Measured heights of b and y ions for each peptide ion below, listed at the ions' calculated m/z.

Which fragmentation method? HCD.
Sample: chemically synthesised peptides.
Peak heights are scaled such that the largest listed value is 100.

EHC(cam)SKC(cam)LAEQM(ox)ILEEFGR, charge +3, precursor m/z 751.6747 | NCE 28
175.119[11] [y1]
232.140[12] [y2]
267.109[37] [b2]
379.209[17] [y3]
427.139[6] [b3]
493.713[5] [b8^2+]
508.251[25] [y4]
558.234[11] [b9^2+]
569.782[9] [y9^2+]
622.263[12] [b10^2+]
637.294[66] [y5]
695.781[19] [b11^2+]
750.378[100] [y6]
808.865[5] [b13^2+]
863.462[52] [y7]
870.426[4] [y14^2+]
913.942[13] [y15^2+]
986.418[12] [b8]
993.958[24] [y16^2+]
1010.498[27] [y8]
1115.461[5] [b9]
1138.556[11] [y9]
1267.599[9] [y10]

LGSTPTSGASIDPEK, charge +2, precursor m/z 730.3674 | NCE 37
147.113[12] [y1]
171.113[44] [b2]
258.145[19] [b3]
276.155[7] [y2]
359.193[2] [b4]
373.208[100] [y3]
488.235[23] [y4]
551.275[20] [y11^2+]
601.319[6] [y5]
601.799[2] [y12^2+]
688.351[15] [y6]
759.388[6] [y7]
816.410[19] [y8]
903.442[28] [y9]
1004.490[20] [y10]
1101.542[53] [y11]
1202.590[2] [y12]
1289.622[1] [y13]
1346.643[3] [y14]

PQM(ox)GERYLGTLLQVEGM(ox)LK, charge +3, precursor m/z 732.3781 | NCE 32
147.113[33] [y1]
226.119[93] [b2]
260.197[32] [y2]
358.163[10] [b6^2+]
373.154[21] [b3]
407.232[8] [y3]
439.695[21] [b7^2+]
464.254[62] [y4]
467.257[3] [y8^2+]
496.237[25] [b8^2+]
524.748[25] [b9^2+]
559.218[3] [b5]
575.271[88] [b10^2+]
593.296[77] [y5]
631.814[65] [b11^2+]
688.356[30] [b12^2+]
692.365[100] [y6]
752.385[41] [b13^2+]
801.919[4] [b14^2+]
818.958[3] [y14^2+]
820.423[69] [y7]
866.440[6] [b15^2+]
878.383[13] [b7]
894.951[4] [b16^2+]
911.990[15] [y16^2+]
933.507[55] [y8]
985.508[47] [y17^2+]
991.467[14] [b8]
1046.591[9] [y9]
1048.488[20] [b9]
1147.639[5] [y10]
1149.536[36] [b10]
1204.661[11] [y11]
1262.620[36] [b11]
1375.704[20] [b12]
1503.762[4] [b13]

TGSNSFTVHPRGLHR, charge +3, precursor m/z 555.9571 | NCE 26
159.076[30] [b2]
175.119[15] [y1]
246.108[11] [b3]
368.222[21] [y6^2+]
436.752[29] [y7^2+]
447.183[4] [b5]
486.286[19] [y8^2+]
536.810[64] [y9^2+]
610.344[78] [y10^2+]
653.860[100] [y11^2+]
710.881[77] [y12^2+]
746.376[19] [b14^2+]
754.397[79] [y13^2+]
782.908[46] [y14^2+]

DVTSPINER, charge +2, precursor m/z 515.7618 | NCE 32
175.119[13] [y1]
215.103[44] [b2]
304.162[4] [y2]
314.674[53] [y5^2+]
316.150[10] [b3]
358.190[5] [y6^2+]
403.182[1] [b4]
418.204[10] [y3]
531.289[9] [y4]
628.341[100] [y5]
715.373[52] [y6]
816.421[98] [y7]

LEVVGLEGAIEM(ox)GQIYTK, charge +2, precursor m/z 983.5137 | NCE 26
147.113[11] [y1]
243.134[53] [b2]
248.160[26] [y2]
342.202[79] [b3]
411.224[58] [y3]
441.271[21] [b4]
498.292[26] [b5]
524.308[21] [y4]
611.376[32] [b6]
709.388[21] [y6]
740.419[26] [b7]
812.916[42] [y15^2+]
856.423[21] [y7]
862.450[16] [y16^2+]
868.477[26] [b9]
981.562[21] [b10]
985.466[74] [y8]
1098.550[53] [y9]
1169.587[21] [y10]
1226.609[100] [y11]
1257.640[11] [b12]
1355.651[68] [y12]
1468.735[16] [y13]
1525.757[58] [y14]
1624.825[11] [y15]

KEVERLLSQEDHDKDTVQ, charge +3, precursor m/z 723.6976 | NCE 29
147.076[100] [y1]
246.145[13] [y2]
258.145[1] [b2]
357.213[1] [b3]
378.224[1] [b6^2+]
421.704[7] [y7^2+]
434.766[4] [b7^2+]
478.282[1] [b8^2+]
479.217[4] [y8^2+]
486.256[1] [b4]
542.311[3] [b9^2+]
590.314[5] [y5]
606.833[5] [b10^2+]
651.284[3] [y11^2+]
664.346[12] [b11^2+]
705.341[6] [y6]
732.876[8] [b12^2+]
755.441[1] [b6]
790.389[18] [b13^2+]
842.400[10] [y7]
854.437[9] [b14^2+]
868.525[6] [b7]
906.940[2] [y15^2+]
911.950[16] [b15^2+]
955.557[3] [b8]
956.474[12] [y16^2+]
957.427[4] [y8]
962.474[20] [b16^2+]
1012.008[58] [b17^2+]
1020.995[14] [y17^2+]
1086.470[2] [y9]
1212.658[4] [b10]
1327.685[5] [b11]

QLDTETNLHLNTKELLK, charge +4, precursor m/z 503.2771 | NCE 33
147.113[82] [y1]
187.144[49] [y3^2+]
242.150[4] [b2]
260.197[33] [y2]
366.237[5] [y6^2+]
373.281[20] [y3]
403.584[4] [y10^3+]
475.280[18] [y12^3+]
479.800[13] [y8^2+]
502.324[27] [y4]
548.330[76] [y9^2+]
584.304[18] [b15^3+]
604.872[29] [y10^2+]
661.893[33] [y11^2+]
712.417[100] [y12^2+]
731.466[7] [y6]
776.938[62] [y13^2+]
827.462[18] [y14^2+]
845.509[35] [y7]
958.593[25] [y8]
1095.652[18] [y9]

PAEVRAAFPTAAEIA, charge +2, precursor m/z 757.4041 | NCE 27
169.097[3] [b2]
203.139[13] [y2]
298.140[4] [b3]
332.182[2] [y3]
397.208[1] [b4]
403.219[1] [y4]
421.730[2] [b8^2+]
520.780[12] [b10^2+]
553.309[1] [b5]
556.298[36] [b11^2+]
591.817[56] [b12^2+]
624.346[1] [b6]
656.338[100] [b13^2+]
672.356[9] [y7]
673.359[1] [y13^2+]
695.383[11] [b7]
712.880[9] [b14^2+]
819.425[2] [y8]
842.452[35] [b8]
1040.552[6] [b10]
1111.589[8] [b11]
1182.627[9] [b12]
1311.669[24] [b13]